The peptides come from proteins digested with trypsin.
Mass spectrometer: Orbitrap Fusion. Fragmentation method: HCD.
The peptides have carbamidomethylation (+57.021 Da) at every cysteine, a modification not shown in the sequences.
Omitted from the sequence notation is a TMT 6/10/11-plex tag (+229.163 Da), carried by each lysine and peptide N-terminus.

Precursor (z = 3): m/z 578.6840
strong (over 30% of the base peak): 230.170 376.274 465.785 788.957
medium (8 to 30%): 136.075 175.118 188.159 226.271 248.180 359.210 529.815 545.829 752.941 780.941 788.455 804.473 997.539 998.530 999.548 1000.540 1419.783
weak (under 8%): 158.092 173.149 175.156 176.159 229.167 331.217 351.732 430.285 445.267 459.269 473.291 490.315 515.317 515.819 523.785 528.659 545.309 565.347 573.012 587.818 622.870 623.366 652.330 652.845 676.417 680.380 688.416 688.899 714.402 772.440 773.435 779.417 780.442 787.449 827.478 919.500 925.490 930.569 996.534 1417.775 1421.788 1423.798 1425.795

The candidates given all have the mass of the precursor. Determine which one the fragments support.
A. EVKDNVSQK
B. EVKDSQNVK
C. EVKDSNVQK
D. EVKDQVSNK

Answer: D

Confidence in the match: 99%
Identified fragments:
376.274 → y1 +K
490.315 → y2 +N
676.417 → y4 +VS
804.473 → y5 +Q
919.500 → y6 +D
688.416 → y8^2 +VK
359.210 → b1 +E
930.569 → b4 +VKD
465.785 → b4^2
529.815 → b5^2 +Q
622.870 → b7^2 +VS
473.291 → y2-17
787.449 → y5-17
331.217 → a1
430.285 → a2
573.012 → precursor-17^3
230.170 → intact tag